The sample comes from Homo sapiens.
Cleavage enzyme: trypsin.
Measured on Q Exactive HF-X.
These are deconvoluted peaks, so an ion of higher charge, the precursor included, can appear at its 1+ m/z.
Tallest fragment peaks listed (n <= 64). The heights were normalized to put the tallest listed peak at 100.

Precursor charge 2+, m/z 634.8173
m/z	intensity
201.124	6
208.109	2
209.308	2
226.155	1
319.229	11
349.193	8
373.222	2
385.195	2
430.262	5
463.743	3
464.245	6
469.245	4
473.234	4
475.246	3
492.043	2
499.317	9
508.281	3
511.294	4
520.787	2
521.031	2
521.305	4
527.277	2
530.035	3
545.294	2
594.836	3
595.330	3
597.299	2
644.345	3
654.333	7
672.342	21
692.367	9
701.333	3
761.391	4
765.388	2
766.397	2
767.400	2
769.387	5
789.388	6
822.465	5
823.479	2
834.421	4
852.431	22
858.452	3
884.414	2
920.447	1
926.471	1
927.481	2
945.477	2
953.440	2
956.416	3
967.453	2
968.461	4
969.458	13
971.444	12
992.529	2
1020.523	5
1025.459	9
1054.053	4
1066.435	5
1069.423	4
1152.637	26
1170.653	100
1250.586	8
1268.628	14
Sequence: EGR(+6)PPEPT(ph)PAK(+4) - 99%
Molecular formula: C45[13C]6H80[2H]4N15O20P; Calculated mass: 1267.6207 Da; Share of listed intensity explained: 29%; Order not shown by the fragments: E1-R3, P4-E6, P9-K11
Interpreted peaks:
- y3, 319.23
- y5, 597.30
- y8, 920.45
- b3, 349.19
- b6, 672.34
- b7, 769.39
- b7(2+), 385.20
- y5-98, 499.32
- y8-98, 822.47
- y10-98(2+), 521.31
- b6-18, 654.33
- b8-98, 852.43
- b9-98(2+), 475.25
- b10-98, 1020.52
- a6, 644.35
- parent, 1268.63